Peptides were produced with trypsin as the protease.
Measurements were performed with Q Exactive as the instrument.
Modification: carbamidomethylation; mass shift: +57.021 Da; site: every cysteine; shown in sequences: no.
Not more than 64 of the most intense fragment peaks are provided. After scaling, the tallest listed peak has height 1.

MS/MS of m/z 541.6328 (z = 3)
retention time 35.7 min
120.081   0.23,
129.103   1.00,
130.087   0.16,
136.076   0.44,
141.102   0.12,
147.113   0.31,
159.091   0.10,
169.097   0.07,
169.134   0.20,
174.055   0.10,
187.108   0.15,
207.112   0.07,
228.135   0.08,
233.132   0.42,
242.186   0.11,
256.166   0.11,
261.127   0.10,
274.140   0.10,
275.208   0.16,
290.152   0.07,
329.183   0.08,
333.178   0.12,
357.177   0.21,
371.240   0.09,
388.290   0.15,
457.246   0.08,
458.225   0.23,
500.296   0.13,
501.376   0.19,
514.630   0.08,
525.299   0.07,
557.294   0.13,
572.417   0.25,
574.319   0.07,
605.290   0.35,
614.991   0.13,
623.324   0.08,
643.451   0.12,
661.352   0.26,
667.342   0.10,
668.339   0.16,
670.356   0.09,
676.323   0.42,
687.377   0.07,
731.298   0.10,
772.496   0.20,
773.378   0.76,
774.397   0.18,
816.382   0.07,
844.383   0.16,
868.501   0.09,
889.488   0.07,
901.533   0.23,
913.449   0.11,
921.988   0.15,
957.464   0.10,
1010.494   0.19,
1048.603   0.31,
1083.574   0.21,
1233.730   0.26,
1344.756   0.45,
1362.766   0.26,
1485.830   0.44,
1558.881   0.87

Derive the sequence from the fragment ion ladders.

From precursor m/z 541.6328 and charge 3+, the neutral mass comes to 1621.877 Da.

y ions: C-terminus first, starting mass water plus a proton (19.018):
y1 147.113: +128.095 = K
y2 275.208: +128.095 = K
y3 388.290: +113.082 = L/I
y4 501.376: +113.086 = L/I
y5 572.417: +71.041 = A
y6 643.451: +71.034 = A
y7 772.496: +129.045 = E
y8 901.533: +129.037 = E
y9 1048.603: +147.070 = F
y11 1233.730: +185.127 = maybe G + K; order not shown
y12 1362.766: +129.036 = E
Last y ion to whole peptide (MH+): 260.12 = maybe L/I + M(+15.99), or P + Y; order not shown

These singly charged ions give only part of the sequence: {260.12}E{185.127}FEEAALLKK. Leu and Ile weigh the same, so both are written L.

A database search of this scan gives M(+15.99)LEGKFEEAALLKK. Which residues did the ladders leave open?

- M(+15.99)L: calculated 260.119, observed 260.12
- GK: calculated 185.116, observed 185.127
Total: 1621.875 Da calculated, 1621.877 Da from the precursor.

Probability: 99%
Ions assigned: immonium F = 120.081, y(1)-H2O = 129.103, y(1)-NH3 = 130.087, y(1) = 147.113, a(2) = 233.132, int(AAL) = 256.166, b(2) = 261.127, y(2) = 275.208, y(3) = 388.290, y(4) = 501.376, y(5) = 572.417, y(6) = 643.451, y(7) = 772.496, y(8) = 901.533, y(9) = 1048.603, y(11) = 1233.730, y(12)-H2O = 1344.756, y(12) = 1362.766